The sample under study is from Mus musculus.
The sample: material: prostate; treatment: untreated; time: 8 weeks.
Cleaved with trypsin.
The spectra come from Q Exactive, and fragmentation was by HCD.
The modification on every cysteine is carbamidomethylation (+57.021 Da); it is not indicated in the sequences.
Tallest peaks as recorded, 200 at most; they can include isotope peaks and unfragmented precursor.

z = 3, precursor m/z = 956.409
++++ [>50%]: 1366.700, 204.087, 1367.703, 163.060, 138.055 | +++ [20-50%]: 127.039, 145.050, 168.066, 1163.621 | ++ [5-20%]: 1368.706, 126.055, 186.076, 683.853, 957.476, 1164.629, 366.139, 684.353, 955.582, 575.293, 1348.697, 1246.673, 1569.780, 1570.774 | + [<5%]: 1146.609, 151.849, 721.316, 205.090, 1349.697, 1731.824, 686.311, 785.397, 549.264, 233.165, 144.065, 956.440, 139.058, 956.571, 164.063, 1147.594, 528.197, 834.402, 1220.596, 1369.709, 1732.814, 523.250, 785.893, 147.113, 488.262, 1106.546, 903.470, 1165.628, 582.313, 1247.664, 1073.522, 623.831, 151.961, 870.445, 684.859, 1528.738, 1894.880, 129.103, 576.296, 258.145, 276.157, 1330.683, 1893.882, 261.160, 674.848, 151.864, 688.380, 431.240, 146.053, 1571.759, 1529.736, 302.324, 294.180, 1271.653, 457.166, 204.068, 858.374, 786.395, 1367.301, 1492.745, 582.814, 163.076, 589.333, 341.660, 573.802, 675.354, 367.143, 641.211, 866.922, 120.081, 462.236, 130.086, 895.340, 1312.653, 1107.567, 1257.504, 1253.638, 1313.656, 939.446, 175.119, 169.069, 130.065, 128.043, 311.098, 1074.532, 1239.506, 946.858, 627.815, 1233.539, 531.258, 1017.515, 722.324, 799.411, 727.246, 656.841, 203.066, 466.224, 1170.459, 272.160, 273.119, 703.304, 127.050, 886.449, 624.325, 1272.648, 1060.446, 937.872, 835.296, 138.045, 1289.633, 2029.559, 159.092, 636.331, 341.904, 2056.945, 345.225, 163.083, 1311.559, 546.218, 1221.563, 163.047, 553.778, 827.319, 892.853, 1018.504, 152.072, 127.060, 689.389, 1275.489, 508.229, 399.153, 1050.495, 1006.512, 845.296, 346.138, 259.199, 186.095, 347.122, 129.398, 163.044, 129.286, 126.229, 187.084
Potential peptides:
1) IFTN(HexNAc2Hex8)ISGHFK as its M+1 isotope	strong, 90%
Molecular formula: C119H188N16O64
Calculated mass: 2865.1948 Da
Explained intensity: 62%
Bonds covered: 7 of 9
Protein match: Mucin-2 (Fcgbpl1, E9PVG8)
Species: Mus musculus
Observed mass: 2866.205 Da (M+1 peak)
Residues the ladder does not order: I1-F2, T3-N4
Peak labels:
y1 147.113
y2 294.180
y3 431.240
y4 488.262
y5 575.293
y6 688.380
y8 903.470
b2 261.160
b5 589.333
b8 870.445
y1-H2O 129.103
y7-NH3 785.397
a2 233.165
oxonium HexNAc fragment 138.055
oxonium HexNAc fragment 144.065
oxonium HexNAc-2H2O 168.066
oxonium HexNAc-H2O 186.076
oxonium HexNAc 204.087
oxonium HexHexNAc 366.139
oxonium Hex2HexNAc 528.197
Y0++ 582.313
Y1++ 683.853
Y0 1163.621
Y1 1366.700
Y2 1569.780
Y3 1731.824
Y4 1893.882
int ISG 258.145
oxonium HexNAc fragment iso1 139.058
oxonium HexNAc-2H2O iso1 169.069
oxonium HexNAc iso1 205.090
oxonium HexHexNAc iso1 367.143
y5 iso1 576.296
Y0++ iso1 582.814
Y1++ iso1 684.353
Y1++ iso2 684.859
y6 iso1 689.389
y7-NH3 iso1 786.395
Y0 iso1 1164.629
Y0 iso2 1165.628
Y1 iso1 1367.703
Y1 iso2 1368.706
Y1 iso3 1369.709
Y2 iso1 1570.774
Y3 iso1 1732.814
Y4 iso1 1894.880